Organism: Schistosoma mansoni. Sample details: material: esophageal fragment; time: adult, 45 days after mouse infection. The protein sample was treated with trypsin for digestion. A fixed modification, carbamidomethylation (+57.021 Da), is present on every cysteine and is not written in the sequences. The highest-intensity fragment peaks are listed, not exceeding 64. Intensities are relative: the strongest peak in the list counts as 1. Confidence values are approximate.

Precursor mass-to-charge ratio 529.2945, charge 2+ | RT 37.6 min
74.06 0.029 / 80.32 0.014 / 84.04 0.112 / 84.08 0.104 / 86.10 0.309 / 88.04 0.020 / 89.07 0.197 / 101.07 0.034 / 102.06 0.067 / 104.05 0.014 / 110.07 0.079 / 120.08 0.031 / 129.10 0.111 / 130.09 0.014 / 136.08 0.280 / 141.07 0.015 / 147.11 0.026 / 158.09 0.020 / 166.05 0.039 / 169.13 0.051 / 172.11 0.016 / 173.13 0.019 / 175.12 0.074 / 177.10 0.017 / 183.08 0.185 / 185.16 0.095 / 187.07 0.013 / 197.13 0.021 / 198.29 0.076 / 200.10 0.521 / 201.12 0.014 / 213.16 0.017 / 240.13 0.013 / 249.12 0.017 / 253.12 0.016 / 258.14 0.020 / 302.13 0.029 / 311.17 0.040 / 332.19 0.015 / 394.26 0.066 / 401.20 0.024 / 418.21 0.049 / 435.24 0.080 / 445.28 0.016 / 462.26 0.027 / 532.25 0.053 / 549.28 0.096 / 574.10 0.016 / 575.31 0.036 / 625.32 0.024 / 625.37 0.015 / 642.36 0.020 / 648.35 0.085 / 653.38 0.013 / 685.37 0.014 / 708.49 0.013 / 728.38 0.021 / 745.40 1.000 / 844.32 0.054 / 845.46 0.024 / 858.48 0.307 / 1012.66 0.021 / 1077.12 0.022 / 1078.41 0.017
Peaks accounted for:
175.12,y1 +R
435.24,y3 +PY
549.28,y4 +N
648.35,y5 +V
745.40,y6 +P
858.48,y7 +L
200.10,b2 +AQ
158.09,y1-17
418.21,y3-17
532.25,y4-17
728.38,y6-17
183.08,b2-17
172.11,a2
169.13,int(PV-28)
197.13,int(PV)
311.17,int(PVN)
84.04,imm Q-17
86.10,imm L/I
101.07,imm Q
136.08,imm Y
Best match: AQLPVNPYR
Confidence in the match: near certain, 99%
Mods: none | Formula: C48H76N14O13 | Explained intensity: 68% | Species: Schistosoma mansoni | Observed mass: 1056.574 Da